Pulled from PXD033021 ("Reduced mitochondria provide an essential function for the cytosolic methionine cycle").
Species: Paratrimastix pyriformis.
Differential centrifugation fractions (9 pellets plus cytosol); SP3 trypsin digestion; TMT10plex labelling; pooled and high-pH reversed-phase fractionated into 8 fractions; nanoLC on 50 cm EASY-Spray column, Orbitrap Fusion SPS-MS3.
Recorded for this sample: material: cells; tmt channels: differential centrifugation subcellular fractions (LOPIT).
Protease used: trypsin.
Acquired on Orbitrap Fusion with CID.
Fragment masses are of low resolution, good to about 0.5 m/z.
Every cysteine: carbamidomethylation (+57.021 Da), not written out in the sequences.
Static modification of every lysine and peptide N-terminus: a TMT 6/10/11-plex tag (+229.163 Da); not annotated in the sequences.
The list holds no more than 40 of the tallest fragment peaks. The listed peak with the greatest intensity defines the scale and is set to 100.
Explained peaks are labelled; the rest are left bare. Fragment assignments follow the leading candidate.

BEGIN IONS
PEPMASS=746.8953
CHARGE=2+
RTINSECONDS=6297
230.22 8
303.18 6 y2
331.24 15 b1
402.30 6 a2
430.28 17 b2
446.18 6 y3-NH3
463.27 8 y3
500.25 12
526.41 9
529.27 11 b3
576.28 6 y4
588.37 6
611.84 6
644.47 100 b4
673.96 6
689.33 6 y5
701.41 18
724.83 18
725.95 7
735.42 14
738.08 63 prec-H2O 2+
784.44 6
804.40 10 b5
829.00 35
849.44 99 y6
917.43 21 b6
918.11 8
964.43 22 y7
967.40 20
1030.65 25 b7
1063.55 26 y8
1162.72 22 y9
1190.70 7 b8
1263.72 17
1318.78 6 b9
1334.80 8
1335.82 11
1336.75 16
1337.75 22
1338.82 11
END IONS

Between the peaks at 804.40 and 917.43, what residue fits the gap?
The residue mass of leucine or isoleucine (L/I) is 113.08, which matches the gap of 113.03.

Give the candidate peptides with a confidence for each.
TVVDCLLCQR
Estimated probability: 99%
Competing matches: n/a